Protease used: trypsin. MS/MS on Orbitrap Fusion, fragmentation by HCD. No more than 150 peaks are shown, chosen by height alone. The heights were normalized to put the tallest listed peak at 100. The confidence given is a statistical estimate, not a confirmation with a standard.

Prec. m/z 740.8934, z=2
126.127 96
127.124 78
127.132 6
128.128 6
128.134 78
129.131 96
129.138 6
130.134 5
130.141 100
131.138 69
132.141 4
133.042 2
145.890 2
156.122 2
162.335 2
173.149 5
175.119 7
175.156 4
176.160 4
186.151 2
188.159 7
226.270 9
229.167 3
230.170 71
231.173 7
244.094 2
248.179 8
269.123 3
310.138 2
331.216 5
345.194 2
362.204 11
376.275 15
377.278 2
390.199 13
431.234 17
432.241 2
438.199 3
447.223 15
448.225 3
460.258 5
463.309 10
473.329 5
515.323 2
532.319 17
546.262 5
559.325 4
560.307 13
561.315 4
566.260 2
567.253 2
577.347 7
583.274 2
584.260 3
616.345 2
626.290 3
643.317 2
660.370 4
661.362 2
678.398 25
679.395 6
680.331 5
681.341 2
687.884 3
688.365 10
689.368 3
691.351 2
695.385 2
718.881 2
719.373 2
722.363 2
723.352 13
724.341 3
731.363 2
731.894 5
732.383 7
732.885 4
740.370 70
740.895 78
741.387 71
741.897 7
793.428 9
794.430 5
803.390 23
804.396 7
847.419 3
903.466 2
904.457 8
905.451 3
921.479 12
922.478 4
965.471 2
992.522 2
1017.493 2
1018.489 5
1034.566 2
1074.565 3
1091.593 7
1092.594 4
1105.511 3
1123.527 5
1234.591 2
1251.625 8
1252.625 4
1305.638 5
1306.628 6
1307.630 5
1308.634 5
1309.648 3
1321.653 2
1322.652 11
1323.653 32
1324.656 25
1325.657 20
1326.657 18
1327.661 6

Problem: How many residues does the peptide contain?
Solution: The peptide is 9 residues long.

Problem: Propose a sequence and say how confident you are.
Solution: [TMT6plex]-C[Carbamidomethyl]GIQDTNSK[TMT6plex]
ID confidence: almost certain, 99%

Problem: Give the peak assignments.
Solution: 130.141 -> reporter ion, 129.131 -> reporter ion, 126.127 -> reporter ion, 128.134 -> reporter ion, 740.895 -> parent++, 127.124 -> reporter ion, 230.170 -> cleaved tag, 131.138 -> reporter ion, 678.398 -> y4+, 803.390 -> b5+, 532.319 -> a3+, 447.223 -> b2+, 376.275 -> y1+, 390.199 -> b1+, 560.307 -> b3+, 921.479 -> y6+, 362.204 -> a1+, 688.365 -> b4+, 463.309 -> y2+, 793.428 -> y5+, 1091.593 -> y8+, 231.173 -> cleaved tag iso1, 804.396 -> b5+ iso1, 577.347 -> y3+, 732.383 -> parent-NH3++, 129.138 -> reporter ion, 128.128 -> reporter ion, 127.132 -> reporter ion, 679.395 -> y4+ iso1, 794.430 -> y5+ iso1, 1018.489 -> b7+, 731.894 -> parent-H2O++, 130.134 -> reporter ion, 922.478 -> y6+ iso1, 1092.594 -> y8+ iso1, 561.315 -> b3+ iso1, 132.141 -> reporter ion iso1, 660.370 -> a4+, 732.885 -> parent-NH3++ iso1, 448.225 -> b2+ iso1, 1105.511 -> b8+, 689.368 -> b4+ iso1, 1074.565 -> y8-NH3+, 1034.566 -> y7+, 903.466 -> y6-H2O+, 244.094 -> int. QD, 377.278 -> y1+ iso1, 661.362 -> y4-NH3+, 133.042 -> Imm-C(cam)

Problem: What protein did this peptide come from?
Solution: Programmed cell death 1 ligand 1 (CD274, Q9NZQ7), residues 272 to 280.

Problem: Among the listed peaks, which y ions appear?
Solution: y1, y2, y3, y4, y5, y6, y7 and y8.

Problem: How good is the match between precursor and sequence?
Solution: The error is -2.3 ppm relative to the theoretical m/z of 740.8951.

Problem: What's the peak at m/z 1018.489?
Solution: For m/z 1018.489, the assignment is b7+: the first 7 residues (CGIQDTN), charge 1+.